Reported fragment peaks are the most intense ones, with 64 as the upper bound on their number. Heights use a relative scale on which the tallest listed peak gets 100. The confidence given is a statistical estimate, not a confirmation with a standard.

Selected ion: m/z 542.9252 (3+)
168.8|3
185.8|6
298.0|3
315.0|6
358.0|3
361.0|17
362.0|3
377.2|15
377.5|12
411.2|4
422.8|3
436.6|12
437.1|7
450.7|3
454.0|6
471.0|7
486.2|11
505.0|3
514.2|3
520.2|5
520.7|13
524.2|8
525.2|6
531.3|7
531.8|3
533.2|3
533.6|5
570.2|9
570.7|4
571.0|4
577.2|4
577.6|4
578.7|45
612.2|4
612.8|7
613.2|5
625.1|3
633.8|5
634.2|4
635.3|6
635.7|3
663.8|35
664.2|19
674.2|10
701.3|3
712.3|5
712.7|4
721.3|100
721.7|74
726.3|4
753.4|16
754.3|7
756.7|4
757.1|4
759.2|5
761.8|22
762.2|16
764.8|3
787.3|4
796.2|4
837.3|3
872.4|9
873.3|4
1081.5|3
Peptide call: NADGLPVHAEFDWR
Conf.: 99%
Modified residues: none | Formula: C73H103N21O22 | Precursor mass error: -3.0 ppm | Matched intensity: 40% | Bonds covered: 7 of 13 | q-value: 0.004 | Stretches of unproven order: P6-A9, E10-D12, W13-R14
Fragment matches:
168.8|3 (n/a)
185.8|6 (b2)
298.0|3 (n/a)
315.0|6 (n/a)
358.0|3 (b4)
361.0|17 (y2)
362.0|3 (y2 iso1)
377.2|15 (y5++)
377.5|12 (n/a)
411.2|4 (n/a)
422.8|3 (n/a)
436.6|12 (n/a)
437.1|7 (n/a)
450.7|3 (n/a)
454.0|6 (b5-NH3)
471.0|7 (b5)
486.2|11 (n/a)
505.0|3 (n/a)
514.2|3 (n/a)
520.2|5 (n/a)
520.7|13 (n/a)
524.2|8 (n/a)
525.2|6 (n/a)
531.3|7 (n/a)
531.8|3 (n/a)
533.2|3 (n/a)
533.6|5 (n/a)
570.2|9 (y9-NH3++ or y9-H2O++)
570.7|4 (n/a)
571.0|4 (n/a)
577.2|4 (n/a)
577.6|4 (n/a)
578.7|45 (y9++)
612.2|4 (n/a)
612.8|7 (n/a)
613.2|5 (n/a)
625.1|3 (n/a)
633.8|5 (b12++)
634.2|4 (n/a)
635.3|6 (y10++)
635.7|3 (n/a)
663.8|35 (y11++)
664.2|19 (n/a)
674.2|10 (n/a)
701.3|3 (n/a)
712.3|5 (n/a)
712.7|4 (n/a)
721.3|100 (y12++)
721.7|74 (n/a)
726.3|4 (n/a)
753.4|16 (n/a)
754.3|7 (n/a)
756.7|4 (y13++)
757.1|4 (n/a)
759.2|5 (n/a)
761.8|22 (n/a)
762.2|16 (n/a)
764.8|3 (n/a)
787.3|4 (n/a)
796.2|4 (n/a)
837.3|3 (n/a)
872.4|9 (n/a)
873.3|4 (n/a)
1081.5|3 (n/a)

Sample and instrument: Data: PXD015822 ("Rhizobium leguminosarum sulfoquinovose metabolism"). Taxonomy: Rhizobium cf. leguminosarum. Experimental condition: material: whole cell lysate; treatment: sulfoquinovose. The peptides result from digestion with trypsin. Precursors were fragmented using CID; instrument: LTQ Orbitrap Elite. Fragments were measured at unit resolution, so match them within 0.5 m/z.